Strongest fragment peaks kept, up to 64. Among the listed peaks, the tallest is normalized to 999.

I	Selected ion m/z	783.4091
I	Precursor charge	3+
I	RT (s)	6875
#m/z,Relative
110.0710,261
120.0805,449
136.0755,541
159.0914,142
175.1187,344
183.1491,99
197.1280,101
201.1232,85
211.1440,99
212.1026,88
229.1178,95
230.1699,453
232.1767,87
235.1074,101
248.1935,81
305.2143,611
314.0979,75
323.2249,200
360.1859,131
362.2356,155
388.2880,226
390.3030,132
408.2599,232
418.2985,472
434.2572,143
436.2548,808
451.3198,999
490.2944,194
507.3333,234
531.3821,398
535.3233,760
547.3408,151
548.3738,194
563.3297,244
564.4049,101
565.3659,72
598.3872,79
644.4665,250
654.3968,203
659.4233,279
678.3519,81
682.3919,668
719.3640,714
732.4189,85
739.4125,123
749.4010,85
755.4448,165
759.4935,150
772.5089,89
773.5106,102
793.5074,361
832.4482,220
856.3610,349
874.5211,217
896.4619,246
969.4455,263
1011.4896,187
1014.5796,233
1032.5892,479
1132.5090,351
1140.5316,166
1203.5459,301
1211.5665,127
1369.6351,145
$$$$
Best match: [TMTpro]-ILLDDTGLAYIC[Carbamidomethyl]QTYER (confidence 0.99)
Molecular formula: C98[13C]7H167N23[15N]2O33S
Matched intensity: 31%
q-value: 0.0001
Protein match: CCR4-NOT transcription complex subunit 9 (Cnot9, Q9JKY0)
Residues: 189-205
Organism: Mus musculus
Neutral mass: 2347.205 Da
What each peak is:
175.1187	y1 +R
856.3610	y6
969.4455	y7 +I
1132.5090	y8 +Y
1203.5459	y9 +A
418.2985	b1 +[TMTpro]-I
531.3821	b2 +L
644.4665	b3 +L
759.4935	b4 +D
874.5211	b5 +D
1032.5892	b7 +TG
1014.5796	b7-H2O
390.3030	a1
136.0755	Y immonium
305.2143	cleaved tag

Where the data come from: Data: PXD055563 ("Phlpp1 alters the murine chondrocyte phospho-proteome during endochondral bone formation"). Sample species: Mus musculus. The sample: material: chondrocytes; extract: total protein (unenriched); fraction: 07. Cleaved with trypsin. The measurements were made on Orbitrap Fusion Lumos.